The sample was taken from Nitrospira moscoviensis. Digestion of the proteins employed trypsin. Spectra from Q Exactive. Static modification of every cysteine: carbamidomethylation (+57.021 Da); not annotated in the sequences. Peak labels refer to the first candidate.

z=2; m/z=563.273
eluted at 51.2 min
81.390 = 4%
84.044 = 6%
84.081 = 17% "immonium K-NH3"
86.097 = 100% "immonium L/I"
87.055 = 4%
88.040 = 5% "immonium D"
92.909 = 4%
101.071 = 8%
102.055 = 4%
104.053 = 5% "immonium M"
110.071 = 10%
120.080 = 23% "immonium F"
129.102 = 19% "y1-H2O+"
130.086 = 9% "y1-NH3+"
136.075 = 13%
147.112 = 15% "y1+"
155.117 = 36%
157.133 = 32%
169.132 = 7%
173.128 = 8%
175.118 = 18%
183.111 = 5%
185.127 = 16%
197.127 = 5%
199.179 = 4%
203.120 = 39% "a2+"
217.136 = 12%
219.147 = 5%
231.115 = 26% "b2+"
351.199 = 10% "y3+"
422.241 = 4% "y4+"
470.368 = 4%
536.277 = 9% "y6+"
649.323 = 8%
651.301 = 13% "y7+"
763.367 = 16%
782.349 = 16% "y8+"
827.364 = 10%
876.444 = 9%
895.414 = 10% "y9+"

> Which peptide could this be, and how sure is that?
VMIMDGGAGFK (99%)

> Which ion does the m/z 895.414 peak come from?
Peak at m/z 895.414, assigned y9+: the last 9 residues (IMDGGAGFK), charge 1+.

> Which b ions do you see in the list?
b2.

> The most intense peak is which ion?
The ion immonium L/I accounts for m/z 86.097: the immonium ion of leucine or isoleucine.

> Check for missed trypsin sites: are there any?
There are none.